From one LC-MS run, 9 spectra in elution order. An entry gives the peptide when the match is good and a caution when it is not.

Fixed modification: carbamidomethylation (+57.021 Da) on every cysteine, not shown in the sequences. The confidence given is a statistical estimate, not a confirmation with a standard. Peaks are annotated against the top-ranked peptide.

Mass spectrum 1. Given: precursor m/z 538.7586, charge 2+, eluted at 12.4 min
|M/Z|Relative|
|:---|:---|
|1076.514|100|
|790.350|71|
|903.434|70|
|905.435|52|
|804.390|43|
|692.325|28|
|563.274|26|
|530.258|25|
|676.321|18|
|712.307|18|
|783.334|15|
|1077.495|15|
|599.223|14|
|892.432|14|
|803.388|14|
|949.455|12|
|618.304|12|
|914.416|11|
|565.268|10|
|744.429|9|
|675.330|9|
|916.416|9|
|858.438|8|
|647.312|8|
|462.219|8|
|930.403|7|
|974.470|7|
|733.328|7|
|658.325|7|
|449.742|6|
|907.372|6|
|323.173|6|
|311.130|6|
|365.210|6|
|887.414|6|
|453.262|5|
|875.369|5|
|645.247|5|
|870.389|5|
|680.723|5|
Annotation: 365.210 (y3+) | 858.438 (y7+) | 599.223 (b5+) | 712.307 (b6+) | 783.334 (b7+) | 930.403 (b8+) | 530.258 (precursor-NH3++) | 1076.514 (precursor+)
Putative peptide: SMNHELAFK, probability 85%; alternatively other, probability 15%
Mods: none
Elemental formula: C47H73N13O14S

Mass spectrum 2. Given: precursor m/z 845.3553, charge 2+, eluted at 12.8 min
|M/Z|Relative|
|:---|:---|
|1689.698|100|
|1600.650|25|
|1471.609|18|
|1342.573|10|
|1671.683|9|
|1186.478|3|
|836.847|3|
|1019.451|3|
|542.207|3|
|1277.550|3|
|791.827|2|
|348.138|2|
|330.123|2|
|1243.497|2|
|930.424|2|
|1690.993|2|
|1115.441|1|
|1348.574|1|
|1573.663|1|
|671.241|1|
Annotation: 348.138 (y3+) | 1019.451 (y10+) | 1277.550 (y12+) | 1348.574 (y13+) | 542.207 (b5+) | 671.241 (b6+) | 1115.441 (b10+) | 1186.478 (b11+) | 1243.497 (b12+) | 1342.573 (b13+) | 1471.609 (b14+) | 1600.650 (b15+) | 330.123 (y3-H2O+) | 791.827 (b15-H2O++) | 836.847 (precursor-NH3++) | 1689.698 (precursor+)
Putative peptide: DPEAEENKDSAGVEEA, probability 99%
Mods: none
Elemental formula: C67H104N18O33

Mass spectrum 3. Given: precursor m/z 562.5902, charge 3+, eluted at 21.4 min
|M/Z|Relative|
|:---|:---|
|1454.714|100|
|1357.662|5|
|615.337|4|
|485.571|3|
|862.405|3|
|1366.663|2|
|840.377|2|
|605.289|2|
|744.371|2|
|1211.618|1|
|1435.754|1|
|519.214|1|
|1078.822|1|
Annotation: no ion series assigned
Putative peptide: no confident match

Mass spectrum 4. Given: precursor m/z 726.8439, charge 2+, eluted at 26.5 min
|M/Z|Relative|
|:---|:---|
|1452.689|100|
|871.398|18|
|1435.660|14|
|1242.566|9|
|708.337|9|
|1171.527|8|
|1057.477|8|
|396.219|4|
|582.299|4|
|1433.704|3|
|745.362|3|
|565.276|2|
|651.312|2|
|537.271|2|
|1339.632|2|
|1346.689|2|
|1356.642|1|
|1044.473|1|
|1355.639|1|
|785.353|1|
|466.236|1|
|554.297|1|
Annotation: 466.236 (y4+) | 537.271 (y5+) | 651.312 (y6+) | 708.337 (y7+) | 871.398 (y8+) | 1057.477 (y9+) | 1171.527 (y10+) | 1242.566 (y11+) | 1355.639 (y12+) | 396.219 (b4+) | 582.299 (b5+) | 745.362 (b6+) | 565.276 (b5-NH3+) | 785.353 (b7-NH3+) | 1452.689 (precursor+) | 1356.642 (y12+ iso1)
Putative peptide: PLANWYGNAAGYR, probability 99%
Mods: none
Elemental formula: C67H93N19O18

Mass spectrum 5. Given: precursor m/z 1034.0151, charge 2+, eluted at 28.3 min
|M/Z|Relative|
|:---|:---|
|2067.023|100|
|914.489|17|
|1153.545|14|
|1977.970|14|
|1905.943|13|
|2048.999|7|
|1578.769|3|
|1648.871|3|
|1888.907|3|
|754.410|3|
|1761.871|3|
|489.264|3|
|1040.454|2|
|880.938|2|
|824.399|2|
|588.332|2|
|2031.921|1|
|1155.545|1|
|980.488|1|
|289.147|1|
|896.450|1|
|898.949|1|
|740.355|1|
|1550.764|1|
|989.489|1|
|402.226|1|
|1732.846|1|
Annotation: 289.147 (y3+) | 402.226 (y4+) | 489.264 (y5+) | 588.332 (y6+) | 914.489 (y9+) | 1040.454 (b10+) | 1153.545 (b11+) | 740.355 (b14++) | 1578.769 (b15+) | 1977.970 (b19+) | 989.489 (b19++) | 824.399 (b16-H2O++) | 1761.871 (b17-NH3+) | 880.938 (b17-H2O++) | 1888.907 (b18-H2O+) | 980.488 (b19-H2O++) | 1550.764 (a15+) | 2067.023 (precursor+)
Putative peptide: TQAEAVHTSDIPTQVSLQAA, probability 90%
Mods: none
Elemental formula: C87H143N25O33

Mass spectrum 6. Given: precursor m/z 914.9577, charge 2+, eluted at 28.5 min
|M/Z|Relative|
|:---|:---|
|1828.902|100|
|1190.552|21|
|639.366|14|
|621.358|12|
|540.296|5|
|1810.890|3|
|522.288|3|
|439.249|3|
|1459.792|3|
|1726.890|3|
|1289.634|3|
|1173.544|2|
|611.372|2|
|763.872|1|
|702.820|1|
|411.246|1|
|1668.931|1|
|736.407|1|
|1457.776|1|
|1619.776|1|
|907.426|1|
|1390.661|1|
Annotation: 1190.552 (y11+) | 1289.634 (y12+) | 1390.661 (y13+) | 439.249 (b4+) | 540.296 (b5+) | 639.366 (b6+) | 736.407 (b7+) | 1173.544 (y11-NH3+) | 522.288 (b5-H2O+) | 621.358 (b6-H2O+) | 611.372 (a6+) | 1828.902 (precursor+)
Putative peptide: PLEVTVPSSTENELDAK, probability 60%; alternatively other, probability 40%

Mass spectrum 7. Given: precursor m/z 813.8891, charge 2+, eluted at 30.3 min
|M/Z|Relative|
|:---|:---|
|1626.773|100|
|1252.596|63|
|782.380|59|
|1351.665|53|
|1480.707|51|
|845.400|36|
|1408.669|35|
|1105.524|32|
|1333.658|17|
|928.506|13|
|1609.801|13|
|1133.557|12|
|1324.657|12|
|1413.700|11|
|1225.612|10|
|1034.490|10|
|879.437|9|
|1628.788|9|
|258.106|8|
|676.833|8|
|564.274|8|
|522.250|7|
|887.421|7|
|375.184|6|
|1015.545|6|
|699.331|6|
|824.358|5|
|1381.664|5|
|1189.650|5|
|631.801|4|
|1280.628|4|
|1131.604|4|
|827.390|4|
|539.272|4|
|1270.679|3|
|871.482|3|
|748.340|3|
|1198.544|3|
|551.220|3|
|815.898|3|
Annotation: 375.184 (y3+) | 522.250 (y4+) | 748.340 (y6+) | 845.400 (y7+) | 1198.544 (y10+) | 1408.669 (y12+) | 782.380 (b7+) | 879.437 (b8+) | 1105.524 (b10+) | 1252.596 (b11+) | 1351.665 (b12+) | 1480.707 (b13+) | 258.106 (y2-H2O+) | 827.390 (y7-H2O+) | 1333.658 (b12-H2O+) | 1626.773 (precursor+) | 564.274 (int PIHTD) | 699.331 (int PPEFVE)
Putative peptide: FAPIHTDPPEFVEQ, probability 99%
Mods: none
Elemental formula: C76H107N17O23

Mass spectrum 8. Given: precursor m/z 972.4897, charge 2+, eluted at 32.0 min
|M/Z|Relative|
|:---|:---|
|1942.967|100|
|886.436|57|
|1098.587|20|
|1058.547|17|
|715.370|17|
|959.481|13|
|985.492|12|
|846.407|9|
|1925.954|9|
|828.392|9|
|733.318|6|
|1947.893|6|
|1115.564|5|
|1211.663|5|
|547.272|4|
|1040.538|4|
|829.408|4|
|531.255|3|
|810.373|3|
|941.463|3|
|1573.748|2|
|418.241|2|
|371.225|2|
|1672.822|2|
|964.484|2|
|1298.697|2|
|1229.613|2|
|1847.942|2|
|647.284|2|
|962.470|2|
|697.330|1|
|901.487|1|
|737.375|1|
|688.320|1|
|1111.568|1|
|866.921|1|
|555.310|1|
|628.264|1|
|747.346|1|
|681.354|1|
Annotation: 418.241 (y4+) | 547.272 (y5+) | 715.370 (y7+) | 829.408 (y8+) | 886.436 (y9+) | 985.492 (y10+) | 1098.587 (y11+) | 1211.663 (y12+) | 1298.697 (y13+) | 1573.748 (y15+) | 1672.822 (y16+) | 371.225 (b4+) | 531.255 (b5+) | 733.318 (b7+) | 846.407 (b8+) | 959.481 (b9+) | 1058.547 (b10+) | 1115.564 (b11+) | 1229.613 (b12+) | 628.264 (b6-H2O+) | 828.392 (b8-H2O+) | 941.463 (b9-H2O+) | 1040.538 (b10-H2O+)
Putative peptide: SAIVCDSILVGNPAEVSGR, probability 99%
Mods: only the fixed ones
Elemental formula: C81H138N24O29S

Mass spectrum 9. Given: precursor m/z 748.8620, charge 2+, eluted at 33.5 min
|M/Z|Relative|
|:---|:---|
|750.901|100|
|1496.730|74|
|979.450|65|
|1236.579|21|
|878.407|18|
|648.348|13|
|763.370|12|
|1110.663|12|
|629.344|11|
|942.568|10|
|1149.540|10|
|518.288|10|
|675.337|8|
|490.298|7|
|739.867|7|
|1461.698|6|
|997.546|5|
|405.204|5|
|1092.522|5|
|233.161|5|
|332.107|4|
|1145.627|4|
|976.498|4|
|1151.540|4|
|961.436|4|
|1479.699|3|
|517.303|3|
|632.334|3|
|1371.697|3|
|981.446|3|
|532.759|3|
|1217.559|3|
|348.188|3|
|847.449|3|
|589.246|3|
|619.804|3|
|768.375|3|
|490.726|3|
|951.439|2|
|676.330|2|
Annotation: 517.303 (y4+) | 648.348 (y5+) | 763.370 (y6+) | 878.407 (y7+) | 979.450 (y8+) | 1092.522 (y9+) | 1149.540 (y10+) | 1236.579 (y11+) | 675.337 (y12++) | 348.188 (b3+) | 405.204 (b4+) | 518.288 (b5+) | 961.436 (y8-H2O+) | 233.161 (a2+) | 490.298 (a5+) | 739.867 (precursor-H2O++) | 1496.730 (precursor+) | 332.107 (int TDD)
Putative peptide: FLSGITDDMLQTR, probability 99%
Mods: none
Elemental formula: C64H105N17O22S

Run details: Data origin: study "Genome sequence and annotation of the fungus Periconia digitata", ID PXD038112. The sample was sourced from Periconia digitata. Sample details: strain: Y3 (CNCM I-4278); material: mycelium. The proteins had been digested by trypsin. MS/MS acquired on timsTOF Pro.